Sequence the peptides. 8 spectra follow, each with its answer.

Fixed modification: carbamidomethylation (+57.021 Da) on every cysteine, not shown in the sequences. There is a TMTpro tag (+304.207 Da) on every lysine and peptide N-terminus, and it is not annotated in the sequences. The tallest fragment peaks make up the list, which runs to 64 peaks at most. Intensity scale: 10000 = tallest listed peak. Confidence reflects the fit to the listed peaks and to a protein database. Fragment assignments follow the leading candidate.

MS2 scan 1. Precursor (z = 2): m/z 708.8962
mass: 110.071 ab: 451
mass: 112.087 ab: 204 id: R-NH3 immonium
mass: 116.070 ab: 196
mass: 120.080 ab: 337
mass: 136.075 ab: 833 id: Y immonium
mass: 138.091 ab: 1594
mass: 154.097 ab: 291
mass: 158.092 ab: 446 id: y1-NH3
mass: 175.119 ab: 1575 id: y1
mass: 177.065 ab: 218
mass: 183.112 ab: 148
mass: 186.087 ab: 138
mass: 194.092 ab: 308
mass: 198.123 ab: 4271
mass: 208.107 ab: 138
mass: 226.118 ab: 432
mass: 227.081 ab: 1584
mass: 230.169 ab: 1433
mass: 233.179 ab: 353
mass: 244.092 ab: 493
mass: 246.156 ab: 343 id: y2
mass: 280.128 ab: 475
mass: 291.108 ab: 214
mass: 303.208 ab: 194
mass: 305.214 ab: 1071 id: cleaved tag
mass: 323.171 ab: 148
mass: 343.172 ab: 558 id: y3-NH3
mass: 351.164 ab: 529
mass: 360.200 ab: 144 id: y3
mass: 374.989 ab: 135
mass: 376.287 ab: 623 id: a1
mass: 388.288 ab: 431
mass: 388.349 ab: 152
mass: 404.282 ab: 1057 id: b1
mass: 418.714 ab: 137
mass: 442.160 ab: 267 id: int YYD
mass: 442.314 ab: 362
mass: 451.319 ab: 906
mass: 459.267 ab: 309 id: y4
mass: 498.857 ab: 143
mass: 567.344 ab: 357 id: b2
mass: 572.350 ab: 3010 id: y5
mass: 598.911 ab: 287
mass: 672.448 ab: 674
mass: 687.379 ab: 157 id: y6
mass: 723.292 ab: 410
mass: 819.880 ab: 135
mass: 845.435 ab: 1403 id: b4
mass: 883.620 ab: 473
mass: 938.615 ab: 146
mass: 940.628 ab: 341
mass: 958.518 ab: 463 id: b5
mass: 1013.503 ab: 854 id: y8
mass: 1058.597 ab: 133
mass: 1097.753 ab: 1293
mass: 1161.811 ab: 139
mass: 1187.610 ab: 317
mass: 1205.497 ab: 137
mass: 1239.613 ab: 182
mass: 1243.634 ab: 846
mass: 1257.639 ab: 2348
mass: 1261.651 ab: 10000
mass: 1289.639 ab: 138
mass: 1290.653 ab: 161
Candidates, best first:
#1 VYYDLVNAR (confidence 0.99)
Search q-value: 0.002

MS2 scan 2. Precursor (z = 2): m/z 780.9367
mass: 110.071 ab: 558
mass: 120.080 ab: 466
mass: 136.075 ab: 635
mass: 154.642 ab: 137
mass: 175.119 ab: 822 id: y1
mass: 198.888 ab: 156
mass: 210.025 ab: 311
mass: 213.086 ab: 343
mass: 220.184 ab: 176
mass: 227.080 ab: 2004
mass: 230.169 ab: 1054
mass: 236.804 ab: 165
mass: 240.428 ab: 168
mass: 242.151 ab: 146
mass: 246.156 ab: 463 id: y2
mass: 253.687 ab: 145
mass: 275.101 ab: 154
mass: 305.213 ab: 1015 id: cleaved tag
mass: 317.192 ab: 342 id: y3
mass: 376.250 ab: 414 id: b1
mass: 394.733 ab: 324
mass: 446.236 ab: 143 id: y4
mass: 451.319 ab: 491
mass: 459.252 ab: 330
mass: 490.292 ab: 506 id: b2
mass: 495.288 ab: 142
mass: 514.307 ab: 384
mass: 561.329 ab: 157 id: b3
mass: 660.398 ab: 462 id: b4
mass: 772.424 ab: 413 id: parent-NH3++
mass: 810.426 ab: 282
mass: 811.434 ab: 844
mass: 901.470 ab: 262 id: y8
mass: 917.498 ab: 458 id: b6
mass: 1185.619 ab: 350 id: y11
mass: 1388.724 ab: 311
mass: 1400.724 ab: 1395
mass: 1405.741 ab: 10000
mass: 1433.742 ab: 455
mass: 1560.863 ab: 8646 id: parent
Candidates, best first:
#1 ANAVQEVVEAAR (confidence 0.90)
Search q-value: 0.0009

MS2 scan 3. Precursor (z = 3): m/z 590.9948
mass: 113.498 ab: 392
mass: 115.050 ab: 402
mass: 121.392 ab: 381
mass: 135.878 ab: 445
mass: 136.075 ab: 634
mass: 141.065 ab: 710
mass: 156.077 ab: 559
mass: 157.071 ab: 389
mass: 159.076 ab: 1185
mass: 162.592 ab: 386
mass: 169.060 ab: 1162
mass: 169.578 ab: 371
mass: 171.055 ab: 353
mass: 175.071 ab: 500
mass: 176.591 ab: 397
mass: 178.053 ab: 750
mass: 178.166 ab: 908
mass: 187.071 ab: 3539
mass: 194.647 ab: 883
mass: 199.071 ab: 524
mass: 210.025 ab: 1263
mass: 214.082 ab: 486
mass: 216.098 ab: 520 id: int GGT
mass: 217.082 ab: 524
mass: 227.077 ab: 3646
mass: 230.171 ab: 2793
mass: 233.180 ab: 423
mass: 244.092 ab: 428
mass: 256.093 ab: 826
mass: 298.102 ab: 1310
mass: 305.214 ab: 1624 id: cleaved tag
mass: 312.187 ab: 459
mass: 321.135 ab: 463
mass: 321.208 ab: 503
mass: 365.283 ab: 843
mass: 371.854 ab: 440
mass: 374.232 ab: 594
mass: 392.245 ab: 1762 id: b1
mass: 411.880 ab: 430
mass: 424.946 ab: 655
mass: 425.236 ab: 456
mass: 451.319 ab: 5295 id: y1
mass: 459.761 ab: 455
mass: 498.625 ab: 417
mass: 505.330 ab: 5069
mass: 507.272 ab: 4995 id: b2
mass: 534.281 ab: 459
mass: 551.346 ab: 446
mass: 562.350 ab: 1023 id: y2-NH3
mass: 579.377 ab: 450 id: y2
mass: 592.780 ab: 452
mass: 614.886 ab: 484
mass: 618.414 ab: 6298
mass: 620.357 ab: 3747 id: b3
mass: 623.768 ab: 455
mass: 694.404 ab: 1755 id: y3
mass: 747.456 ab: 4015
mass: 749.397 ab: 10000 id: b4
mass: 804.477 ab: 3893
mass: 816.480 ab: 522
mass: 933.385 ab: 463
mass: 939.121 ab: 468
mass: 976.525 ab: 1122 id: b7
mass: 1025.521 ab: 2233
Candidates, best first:
#1 SDLELGGTDQK (confidence 0.99)
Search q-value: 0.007

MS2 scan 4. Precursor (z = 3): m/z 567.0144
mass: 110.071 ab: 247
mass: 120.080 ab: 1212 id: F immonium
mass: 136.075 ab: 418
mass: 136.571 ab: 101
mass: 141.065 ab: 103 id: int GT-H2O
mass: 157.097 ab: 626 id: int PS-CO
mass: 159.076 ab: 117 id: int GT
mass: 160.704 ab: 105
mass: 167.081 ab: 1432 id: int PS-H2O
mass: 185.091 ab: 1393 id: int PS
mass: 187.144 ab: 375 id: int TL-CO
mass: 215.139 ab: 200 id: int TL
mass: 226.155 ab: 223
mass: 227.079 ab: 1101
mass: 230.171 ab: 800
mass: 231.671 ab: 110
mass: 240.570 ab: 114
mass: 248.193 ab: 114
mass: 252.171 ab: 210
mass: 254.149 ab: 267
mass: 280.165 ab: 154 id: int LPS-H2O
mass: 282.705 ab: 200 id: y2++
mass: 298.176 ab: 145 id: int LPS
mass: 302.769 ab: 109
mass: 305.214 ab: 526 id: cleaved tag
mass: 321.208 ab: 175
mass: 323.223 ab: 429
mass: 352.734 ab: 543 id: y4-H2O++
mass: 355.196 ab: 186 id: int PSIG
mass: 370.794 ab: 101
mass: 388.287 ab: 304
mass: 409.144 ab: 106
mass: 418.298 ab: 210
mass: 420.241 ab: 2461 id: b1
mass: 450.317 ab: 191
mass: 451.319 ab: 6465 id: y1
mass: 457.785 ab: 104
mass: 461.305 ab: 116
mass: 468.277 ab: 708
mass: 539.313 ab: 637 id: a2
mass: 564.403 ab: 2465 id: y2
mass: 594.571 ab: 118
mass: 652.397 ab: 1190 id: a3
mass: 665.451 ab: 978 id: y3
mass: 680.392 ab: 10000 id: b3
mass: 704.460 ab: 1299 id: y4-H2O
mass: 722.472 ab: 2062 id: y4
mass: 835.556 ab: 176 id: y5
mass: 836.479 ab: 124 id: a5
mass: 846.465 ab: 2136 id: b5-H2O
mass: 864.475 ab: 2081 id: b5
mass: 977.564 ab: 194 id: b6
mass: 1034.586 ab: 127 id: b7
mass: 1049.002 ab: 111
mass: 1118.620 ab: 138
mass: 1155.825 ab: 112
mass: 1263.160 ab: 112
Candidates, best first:
#1 DFLPSIGTLK (confidence 0.99)
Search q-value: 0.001

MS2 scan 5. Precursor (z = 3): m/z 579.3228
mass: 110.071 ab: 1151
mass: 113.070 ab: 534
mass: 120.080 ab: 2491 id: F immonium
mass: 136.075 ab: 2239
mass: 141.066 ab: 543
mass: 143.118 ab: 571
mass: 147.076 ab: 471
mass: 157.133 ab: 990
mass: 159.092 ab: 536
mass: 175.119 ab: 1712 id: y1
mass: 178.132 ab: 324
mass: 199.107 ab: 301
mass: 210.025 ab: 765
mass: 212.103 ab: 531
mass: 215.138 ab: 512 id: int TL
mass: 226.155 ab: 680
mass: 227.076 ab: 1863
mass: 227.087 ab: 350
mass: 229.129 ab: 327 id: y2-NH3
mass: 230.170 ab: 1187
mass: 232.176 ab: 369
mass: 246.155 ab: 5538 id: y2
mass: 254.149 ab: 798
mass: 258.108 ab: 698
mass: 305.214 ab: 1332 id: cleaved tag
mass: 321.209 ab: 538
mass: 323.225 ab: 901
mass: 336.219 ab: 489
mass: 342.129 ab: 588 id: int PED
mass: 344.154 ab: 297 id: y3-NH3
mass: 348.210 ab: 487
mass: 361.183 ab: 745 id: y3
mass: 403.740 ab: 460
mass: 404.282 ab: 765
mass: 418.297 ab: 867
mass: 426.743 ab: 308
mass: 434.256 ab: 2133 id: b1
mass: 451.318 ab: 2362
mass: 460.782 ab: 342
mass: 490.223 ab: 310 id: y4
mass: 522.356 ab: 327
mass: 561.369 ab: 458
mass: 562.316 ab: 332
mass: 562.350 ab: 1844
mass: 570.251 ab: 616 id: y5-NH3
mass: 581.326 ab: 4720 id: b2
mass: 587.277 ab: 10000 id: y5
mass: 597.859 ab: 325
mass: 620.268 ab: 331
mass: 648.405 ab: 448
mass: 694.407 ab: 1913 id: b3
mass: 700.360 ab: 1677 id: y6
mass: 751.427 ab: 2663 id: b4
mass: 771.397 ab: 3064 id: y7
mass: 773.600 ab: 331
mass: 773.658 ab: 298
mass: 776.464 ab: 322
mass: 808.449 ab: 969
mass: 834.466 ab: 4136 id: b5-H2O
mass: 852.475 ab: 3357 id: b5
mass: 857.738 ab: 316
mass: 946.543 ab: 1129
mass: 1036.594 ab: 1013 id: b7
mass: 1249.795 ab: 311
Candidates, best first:
#1 EFIGTLAIPEDAR (confidence 0.99)
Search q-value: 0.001

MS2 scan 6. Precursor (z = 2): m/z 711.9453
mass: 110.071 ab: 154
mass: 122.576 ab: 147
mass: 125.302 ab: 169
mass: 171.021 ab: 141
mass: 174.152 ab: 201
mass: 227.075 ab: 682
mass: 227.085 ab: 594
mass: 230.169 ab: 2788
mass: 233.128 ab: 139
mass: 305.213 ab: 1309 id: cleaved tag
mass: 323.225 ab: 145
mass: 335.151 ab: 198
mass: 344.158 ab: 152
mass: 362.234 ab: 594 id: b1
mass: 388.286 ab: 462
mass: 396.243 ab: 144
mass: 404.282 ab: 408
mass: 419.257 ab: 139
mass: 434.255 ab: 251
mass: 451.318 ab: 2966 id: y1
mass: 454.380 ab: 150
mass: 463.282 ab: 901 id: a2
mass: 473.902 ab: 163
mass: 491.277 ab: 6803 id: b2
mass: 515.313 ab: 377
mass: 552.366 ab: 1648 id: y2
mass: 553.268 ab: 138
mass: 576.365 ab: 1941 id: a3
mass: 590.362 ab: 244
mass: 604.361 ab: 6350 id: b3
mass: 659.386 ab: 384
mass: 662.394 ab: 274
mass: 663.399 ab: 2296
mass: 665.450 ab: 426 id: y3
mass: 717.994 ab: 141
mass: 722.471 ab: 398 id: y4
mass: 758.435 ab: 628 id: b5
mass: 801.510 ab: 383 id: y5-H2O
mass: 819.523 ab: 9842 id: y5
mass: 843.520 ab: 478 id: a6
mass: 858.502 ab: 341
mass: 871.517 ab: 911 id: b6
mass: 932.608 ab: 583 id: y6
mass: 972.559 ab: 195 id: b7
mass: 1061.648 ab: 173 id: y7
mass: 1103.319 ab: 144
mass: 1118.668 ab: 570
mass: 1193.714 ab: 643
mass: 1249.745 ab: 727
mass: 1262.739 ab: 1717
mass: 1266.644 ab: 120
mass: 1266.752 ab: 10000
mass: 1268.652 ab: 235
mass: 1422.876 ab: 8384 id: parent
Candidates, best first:
#1 GEIPGLTK (confidence 0.99)
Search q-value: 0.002

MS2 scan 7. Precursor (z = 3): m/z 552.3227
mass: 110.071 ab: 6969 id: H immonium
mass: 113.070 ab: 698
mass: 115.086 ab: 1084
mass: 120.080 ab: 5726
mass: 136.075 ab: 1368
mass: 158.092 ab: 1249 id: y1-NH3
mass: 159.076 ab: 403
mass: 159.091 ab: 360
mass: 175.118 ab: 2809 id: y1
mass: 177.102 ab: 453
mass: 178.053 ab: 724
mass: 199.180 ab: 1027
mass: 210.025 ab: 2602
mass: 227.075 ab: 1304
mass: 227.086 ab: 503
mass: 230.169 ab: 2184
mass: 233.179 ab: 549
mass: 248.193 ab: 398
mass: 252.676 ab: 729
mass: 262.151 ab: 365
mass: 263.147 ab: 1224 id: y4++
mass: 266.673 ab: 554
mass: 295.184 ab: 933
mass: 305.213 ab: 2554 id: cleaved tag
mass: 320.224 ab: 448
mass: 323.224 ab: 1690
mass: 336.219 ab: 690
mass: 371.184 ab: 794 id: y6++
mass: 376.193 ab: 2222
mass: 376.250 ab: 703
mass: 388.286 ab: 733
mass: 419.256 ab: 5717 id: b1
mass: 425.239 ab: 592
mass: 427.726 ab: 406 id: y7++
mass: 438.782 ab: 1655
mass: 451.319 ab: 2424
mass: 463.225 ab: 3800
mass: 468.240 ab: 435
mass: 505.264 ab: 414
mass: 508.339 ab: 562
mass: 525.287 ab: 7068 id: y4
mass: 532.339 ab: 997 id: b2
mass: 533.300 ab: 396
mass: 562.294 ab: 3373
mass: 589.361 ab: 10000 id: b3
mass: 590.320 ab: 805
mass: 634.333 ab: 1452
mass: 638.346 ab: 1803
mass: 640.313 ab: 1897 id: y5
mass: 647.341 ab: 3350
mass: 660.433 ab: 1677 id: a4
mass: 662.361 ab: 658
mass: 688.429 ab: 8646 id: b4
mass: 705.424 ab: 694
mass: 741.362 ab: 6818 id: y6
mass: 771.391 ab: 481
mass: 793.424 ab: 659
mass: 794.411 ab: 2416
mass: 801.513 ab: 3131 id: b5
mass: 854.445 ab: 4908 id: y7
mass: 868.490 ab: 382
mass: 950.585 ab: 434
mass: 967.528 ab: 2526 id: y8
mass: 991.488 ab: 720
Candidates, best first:
#1 NIGVLITDHNVR (confidence 0.99)
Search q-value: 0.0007

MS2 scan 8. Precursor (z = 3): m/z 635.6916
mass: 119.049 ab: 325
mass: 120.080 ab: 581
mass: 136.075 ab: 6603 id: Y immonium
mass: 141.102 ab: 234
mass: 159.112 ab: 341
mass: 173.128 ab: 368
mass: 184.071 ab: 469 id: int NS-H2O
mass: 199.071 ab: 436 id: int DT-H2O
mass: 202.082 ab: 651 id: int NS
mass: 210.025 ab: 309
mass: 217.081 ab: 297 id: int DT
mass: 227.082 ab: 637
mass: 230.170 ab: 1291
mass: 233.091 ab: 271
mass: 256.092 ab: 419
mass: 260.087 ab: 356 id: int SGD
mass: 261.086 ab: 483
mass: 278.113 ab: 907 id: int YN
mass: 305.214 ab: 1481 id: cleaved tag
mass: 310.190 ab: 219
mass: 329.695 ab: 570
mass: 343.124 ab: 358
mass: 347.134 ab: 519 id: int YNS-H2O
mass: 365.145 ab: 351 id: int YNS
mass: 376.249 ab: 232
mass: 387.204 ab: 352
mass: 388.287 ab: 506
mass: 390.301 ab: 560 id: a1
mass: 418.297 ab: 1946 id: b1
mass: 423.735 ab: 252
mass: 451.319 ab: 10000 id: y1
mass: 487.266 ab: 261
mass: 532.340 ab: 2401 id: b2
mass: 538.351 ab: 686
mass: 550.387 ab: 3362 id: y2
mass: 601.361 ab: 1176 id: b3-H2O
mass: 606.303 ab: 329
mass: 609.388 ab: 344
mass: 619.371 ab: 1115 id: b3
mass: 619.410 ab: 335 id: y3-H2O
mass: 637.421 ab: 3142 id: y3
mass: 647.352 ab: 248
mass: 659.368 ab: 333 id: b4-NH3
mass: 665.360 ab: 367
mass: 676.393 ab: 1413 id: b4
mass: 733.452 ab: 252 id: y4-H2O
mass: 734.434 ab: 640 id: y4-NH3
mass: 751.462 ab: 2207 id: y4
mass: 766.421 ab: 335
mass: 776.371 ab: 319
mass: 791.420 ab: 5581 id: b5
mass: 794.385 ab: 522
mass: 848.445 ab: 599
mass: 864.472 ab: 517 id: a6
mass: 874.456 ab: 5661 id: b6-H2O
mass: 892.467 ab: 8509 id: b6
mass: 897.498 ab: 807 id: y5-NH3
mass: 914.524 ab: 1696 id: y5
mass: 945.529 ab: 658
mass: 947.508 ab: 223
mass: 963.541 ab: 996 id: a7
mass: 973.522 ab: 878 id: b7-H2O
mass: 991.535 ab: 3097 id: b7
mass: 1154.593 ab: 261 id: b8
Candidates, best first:
#1 INSGDTVYNSVK (confidence 0.99)
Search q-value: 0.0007

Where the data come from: enzyme=trypsin. Note that the instrument was Orbitrap Exploris 480. Fragment peaks have been charge-reduced to 1+ wherever their charge could be determined.